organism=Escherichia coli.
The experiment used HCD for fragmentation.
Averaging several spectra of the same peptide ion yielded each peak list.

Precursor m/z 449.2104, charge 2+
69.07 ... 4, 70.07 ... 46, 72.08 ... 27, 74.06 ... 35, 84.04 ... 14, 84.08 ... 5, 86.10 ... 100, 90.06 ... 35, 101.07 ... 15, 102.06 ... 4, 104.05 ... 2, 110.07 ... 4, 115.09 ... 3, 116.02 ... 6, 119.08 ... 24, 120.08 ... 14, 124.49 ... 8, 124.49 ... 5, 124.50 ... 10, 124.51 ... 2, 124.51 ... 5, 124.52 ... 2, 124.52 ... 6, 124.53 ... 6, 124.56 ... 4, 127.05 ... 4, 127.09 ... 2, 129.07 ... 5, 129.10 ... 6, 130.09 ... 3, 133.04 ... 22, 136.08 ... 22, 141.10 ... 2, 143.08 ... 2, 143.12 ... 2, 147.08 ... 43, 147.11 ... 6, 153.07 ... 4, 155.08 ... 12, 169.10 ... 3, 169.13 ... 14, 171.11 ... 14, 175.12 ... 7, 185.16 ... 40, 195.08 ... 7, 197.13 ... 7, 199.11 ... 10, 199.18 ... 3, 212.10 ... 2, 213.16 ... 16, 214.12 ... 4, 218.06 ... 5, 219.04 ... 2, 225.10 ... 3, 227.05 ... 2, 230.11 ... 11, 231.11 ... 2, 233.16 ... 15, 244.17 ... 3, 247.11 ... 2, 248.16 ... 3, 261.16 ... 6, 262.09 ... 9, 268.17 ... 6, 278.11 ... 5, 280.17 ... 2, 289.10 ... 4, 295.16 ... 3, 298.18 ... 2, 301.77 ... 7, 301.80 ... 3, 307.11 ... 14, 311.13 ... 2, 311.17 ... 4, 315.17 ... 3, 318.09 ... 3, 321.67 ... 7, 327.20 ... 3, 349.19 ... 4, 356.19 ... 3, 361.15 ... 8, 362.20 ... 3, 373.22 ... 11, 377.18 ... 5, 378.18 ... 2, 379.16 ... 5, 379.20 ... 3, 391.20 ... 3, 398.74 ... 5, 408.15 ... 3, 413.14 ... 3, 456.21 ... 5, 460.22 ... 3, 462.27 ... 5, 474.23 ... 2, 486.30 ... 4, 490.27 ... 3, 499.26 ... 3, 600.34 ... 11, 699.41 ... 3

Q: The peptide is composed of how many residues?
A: 9 residues long.

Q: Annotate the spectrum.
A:
86.10	imm L/I
147.08	y2
185.16	a2
74.06	imm T
90.06	y1
72.08	imm V
136.08	imm Y
133.04	imm C(cam)
213.16	b2
307.11	y3
278.11	internal-GGY
129.07	y2-H2O
379.16	internal-GGYT
462.27	a5
377.18	internal-VGGY
289.10	y3-H2O
214.12	internal-VGG
327.20	b4
490.27	b5
408.15	y4
378.18	internal-VGGY M+1

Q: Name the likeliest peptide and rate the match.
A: IVGGYTC(+57.02)GA
Conf.: very strong, 99%